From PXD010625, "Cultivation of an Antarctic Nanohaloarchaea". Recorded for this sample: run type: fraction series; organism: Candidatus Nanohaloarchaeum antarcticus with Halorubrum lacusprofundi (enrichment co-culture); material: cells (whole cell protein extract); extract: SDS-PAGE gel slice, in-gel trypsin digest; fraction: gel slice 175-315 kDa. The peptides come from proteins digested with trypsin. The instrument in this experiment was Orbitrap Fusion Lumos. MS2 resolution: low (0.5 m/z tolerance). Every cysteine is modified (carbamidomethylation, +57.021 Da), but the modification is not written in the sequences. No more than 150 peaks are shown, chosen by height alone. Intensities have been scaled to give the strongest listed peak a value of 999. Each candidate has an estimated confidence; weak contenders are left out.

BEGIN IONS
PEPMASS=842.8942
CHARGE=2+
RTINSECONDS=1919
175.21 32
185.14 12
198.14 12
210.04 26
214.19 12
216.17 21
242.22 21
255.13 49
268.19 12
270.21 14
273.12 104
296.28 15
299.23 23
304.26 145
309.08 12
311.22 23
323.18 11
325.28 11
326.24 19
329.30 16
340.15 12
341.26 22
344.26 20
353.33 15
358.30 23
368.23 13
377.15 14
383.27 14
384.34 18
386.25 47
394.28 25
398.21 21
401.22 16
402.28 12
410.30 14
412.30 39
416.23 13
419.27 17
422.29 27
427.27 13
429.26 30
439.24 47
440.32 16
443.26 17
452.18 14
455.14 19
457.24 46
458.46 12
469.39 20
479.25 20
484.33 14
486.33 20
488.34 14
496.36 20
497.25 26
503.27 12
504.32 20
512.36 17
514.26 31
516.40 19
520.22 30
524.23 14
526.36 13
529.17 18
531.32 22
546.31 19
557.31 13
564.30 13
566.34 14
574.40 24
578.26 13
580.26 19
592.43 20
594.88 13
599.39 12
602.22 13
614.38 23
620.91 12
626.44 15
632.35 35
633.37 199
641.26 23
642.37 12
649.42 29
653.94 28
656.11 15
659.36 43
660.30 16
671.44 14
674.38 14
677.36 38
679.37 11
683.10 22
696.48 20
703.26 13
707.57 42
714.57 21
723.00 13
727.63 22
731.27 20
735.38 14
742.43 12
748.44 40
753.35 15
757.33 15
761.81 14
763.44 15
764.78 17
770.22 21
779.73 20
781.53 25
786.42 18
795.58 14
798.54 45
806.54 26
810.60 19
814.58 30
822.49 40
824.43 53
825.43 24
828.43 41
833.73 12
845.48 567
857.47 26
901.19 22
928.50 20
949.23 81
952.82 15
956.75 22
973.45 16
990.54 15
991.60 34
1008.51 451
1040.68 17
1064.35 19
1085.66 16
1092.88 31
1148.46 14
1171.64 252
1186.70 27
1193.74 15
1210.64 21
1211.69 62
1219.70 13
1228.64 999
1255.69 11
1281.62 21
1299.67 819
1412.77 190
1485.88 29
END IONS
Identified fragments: y1 at 175.21, b3-H2O at 255.13, b3 at 273.12, y2 at 304.26, a4 at 358.30, b4 at 386.25, a5 at 429.26, b5-H2O at 439.24, b5 at 457.24, b6-NH3 at 497.25, b6 at 514.26, y4 at 520.22, y5 at 633.37, a7 at 649.42, b7-H2O at 659.36, b7-H2O+i at 660.30, b7 at 677.36, y6 at 748.44, y14^2 at 814.58, b8-H2O at 822.49, y7-NH3 at 828.43, y7 at 845.48, y8-NH3 at 991.60, y8 at 1008.51, y9 at 1171.64, y10-H2O at 1210.64, y10-NH3 at 1211.69, y10 at 1228.64, y11-H2O at 1281.62, y11 at 1299.67, y12 at 1412.77
Candidate peptides:
- GSQLAGYYPDLTDER (confidence 0.99)
Modifications: none
Chemical formula: C73H109N19O27
Precursor error: -0.1 ppm
Intensity explained: 67%
Cleavages seen: 12 of 14
Measured neutral mass: 1683.774 Da